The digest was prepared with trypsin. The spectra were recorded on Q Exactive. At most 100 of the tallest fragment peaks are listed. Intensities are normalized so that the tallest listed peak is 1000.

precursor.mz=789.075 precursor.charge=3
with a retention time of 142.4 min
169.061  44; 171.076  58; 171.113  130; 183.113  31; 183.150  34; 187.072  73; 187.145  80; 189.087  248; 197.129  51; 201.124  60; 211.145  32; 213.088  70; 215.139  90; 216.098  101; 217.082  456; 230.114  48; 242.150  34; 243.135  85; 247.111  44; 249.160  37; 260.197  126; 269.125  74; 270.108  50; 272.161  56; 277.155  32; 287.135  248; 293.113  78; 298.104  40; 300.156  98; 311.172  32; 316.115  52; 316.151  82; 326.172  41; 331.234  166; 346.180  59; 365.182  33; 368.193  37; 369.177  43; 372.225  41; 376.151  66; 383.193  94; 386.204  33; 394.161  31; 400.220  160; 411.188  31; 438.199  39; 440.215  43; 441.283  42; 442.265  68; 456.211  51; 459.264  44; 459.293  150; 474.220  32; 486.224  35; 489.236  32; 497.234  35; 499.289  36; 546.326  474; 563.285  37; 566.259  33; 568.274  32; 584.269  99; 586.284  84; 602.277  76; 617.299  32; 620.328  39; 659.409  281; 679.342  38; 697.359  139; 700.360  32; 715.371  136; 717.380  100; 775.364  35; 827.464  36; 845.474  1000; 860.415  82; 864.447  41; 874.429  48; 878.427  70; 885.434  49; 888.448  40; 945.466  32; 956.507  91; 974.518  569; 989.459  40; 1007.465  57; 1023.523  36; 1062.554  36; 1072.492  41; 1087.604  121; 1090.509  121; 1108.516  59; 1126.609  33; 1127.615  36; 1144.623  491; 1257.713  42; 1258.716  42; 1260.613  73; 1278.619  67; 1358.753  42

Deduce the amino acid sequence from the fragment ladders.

For precursor m/z 789.075 and charge 3+: neutral mass 2364.203 Da.

y series, C-terminal end first, starting from the mass of water plus a proton (19.018):
y2 260.197: +241.179 = a gap that fits K + L/I (order open)
y3 331.234: +71.037 = A
y4 459.293: +128.059 = Q
y5 546.326: +87.033 = S
y6 659.409: +113.083 = L/I
y? 845.474: +186.065 = a gap that fits W, or A + D, or E + G (order open)
y? 974.518: +129.044 = E
y? 1087.604: +113.086 = L/I
y? 1144.623: +57.019 = G
y? 1257.713: +113.090 = L/I
y? 1358.753: +101.040 = T
Whole peptide (MH+) minus the last y ion: 1006.46 = unidentified residues

For the b series, read from the N-terminus and start from a proton (1.007):
b2 217.082: +216.075 = a gap that fits D + T, or E + S (order open)
b3 316.151: +99.069 = V
b5 474.220: +158.069 = a gap that fits A + S, or G + T (order open)
b6 602.277: +128.057 = Q
b7 715.371: +113.094 = L/I
b8 878.427: +163.056 = Y
b9 1007.465: +129.038 = E
b10 1108.516: +101.051 = T
b12 1278.619: +170.103 = a gap that fits A + V, or G + L/I (order open)

Reading, N- to C-terminus: {216.075}V{158.069}QLYETLGLE{186.065}LSQA{241.179} (unresolved stretches are given as masses). L is written for L/I.

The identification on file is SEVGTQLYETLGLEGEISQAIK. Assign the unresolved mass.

SE weighs 216.075, for the gap of 216.075.
GT weighs 158.069, for the gap of 158.069.
GE weighs 186.064, for the gap of 186.065.
IK weighs 241.179, for the gap of 241.179.
Calculated mass 2364.206 Da; observed 2364.203 Da.

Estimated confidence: 99%
Peaks accounted for: 169.06 -> EG-H2O internal | 171.11 -> LG internal | 183.11 -> IS-H2O internal | 187.07 -> EG internal | 187.15 -> TL-CO internal | 189.09 -> a_2 | 197.13 -> TL-H2O internal | 201.12 -> IS internal | 215.14 -> TL internal | 216.10 -> SQ internal | 217.08 -> b_2 | 230.11 -> TQ internal | 242.15 -> QL internal | 243.14 -> LE internal | 249.16 -> LY-CO internal | 260.20 -> y_2 | 269.13 -> GTQ-H2O internal | 272.16 -> TLG internal | 277.16 -> LY internal | 287.14 -> GTQ internal | 293.11 -> YE internal | 298.10 -> EGE-H2O internal | 300.16 -> GLE internal | 316.12 -> EGE internal | 316.15 -> b_3 | 331.23 -> y_3 | 376.15 -> YET-H2O internal | 386.20 -> VGTQ internal | 394.16 -> YET internal | 400.22 -> GTQL internal | 441.28 -> y_4-H2O | 442.27 -> y_4-NH3 | 456.21 -> b_5-H2O | 459.29 -> y_4 | 474.22 -> b_5 | 546.33 -> y_5 | 584.27 -> b_6-H2O | 602.28 -> b_6 | 659.41 -> y_6 | 697.36 -> b_7-H2O | 715.37 -> b_7 | 827.46 -> y_8-H2O | 845.47 -> y_8 | 860.42 -> b_8-H2O | 878.43 -> b_8 | 956.51 -> y_9-H2O | 974.52 -> y_9 | 989.46 -> b_9-H2O | 1007.47 -> b_9 | 1087.60 -> y_10 | 1090.51 -> b_10-H2O | 1108.52 -> b_10 | 1126.61 -> y_11-H2O | 1127.62 -> y_11-H2O M+1 | 1144.62 -> y_11 | 1257.71 -> y_12 | 1258.72 -> y_12 M+1 | 1260.61 -> b_12-H2O | 1278.62 -> b_12 | 1358.75 -> y_13